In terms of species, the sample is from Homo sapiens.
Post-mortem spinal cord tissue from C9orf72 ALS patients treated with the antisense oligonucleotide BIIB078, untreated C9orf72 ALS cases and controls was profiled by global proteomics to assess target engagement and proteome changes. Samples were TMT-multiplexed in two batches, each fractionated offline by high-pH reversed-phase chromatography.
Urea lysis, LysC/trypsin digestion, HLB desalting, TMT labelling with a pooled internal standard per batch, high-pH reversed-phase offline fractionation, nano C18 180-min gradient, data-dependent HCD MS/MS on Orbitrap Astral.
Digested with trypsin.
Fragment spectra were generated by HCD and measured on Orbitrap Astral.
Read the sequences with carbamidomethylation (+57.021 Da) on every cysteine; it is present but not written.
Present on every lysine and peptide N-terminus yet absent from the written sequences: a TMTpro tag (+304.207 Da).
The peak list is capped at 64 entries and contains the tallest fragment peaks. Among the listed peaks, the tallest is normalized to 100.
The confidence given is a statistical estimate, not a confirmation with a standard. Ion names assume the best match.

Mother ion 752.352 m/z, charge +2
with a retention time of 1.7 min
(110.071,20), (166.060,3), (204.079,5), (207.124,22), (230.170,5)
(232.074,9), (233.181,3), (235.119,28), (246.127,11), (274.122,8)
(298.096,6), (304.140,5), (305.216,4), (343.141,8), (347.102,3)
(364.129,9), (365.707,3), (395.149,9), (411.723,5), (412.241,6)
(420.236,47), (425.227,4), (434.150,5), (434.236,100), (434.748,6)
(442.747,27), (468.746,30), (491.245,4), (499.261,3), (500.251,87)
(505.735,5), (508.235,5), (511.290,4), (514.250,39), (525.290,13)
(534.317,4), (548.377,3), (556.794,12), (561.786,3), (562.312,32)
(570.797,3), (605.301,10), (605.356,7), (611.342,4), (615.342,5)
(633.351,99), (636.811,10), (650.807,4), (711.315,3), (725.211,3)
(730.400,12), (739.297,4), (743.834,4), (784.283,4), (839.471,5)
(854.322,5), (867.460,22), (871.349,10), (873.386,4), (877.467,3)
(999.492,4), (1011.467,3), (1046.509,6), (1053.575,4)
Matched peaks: y3 +CAN 364.129 | y7 871.349 | b2 +EQ 562.312 | b3 +A 633.351 | b4 +P 730.400 | b5 +H 867.460 | b5++ 434.236 | b6++ +C 514.250 | b7++ +I 570.797 | b8++ +C 650.807 | y3-NH3 347.102 | y7-NH3 854.322 | b3-H2O 615.342 | b5-H2O++ 425.227 | b6-NH3++ 505.735 | b7-H2O++ 561.786 | a2 534.317 | a3 605.356 | a5 839.471 | p-NH3++ 743.834 | internal-CA-CO 204.079 | internal-PH-CO 207.124 | internal-CA 232.074 | internal-PH 235.119 | internal-CI-CO 246.127 | internal-CI 274.122 | internal-HC 298.096 | internal-PHC 395.149 | internal-CIC 434.150 | internal-PHCI 508.235 | internal-PHCICA 739.297 | H immonium 110.071 | cleaved tag 305.216
Peptide matches:
1. EQAPHCICAN - 99%
Matched intensity: 61% | Bonds covered: 7 of 9 | Residues the ladder does not order: E1-Q2, A9-N10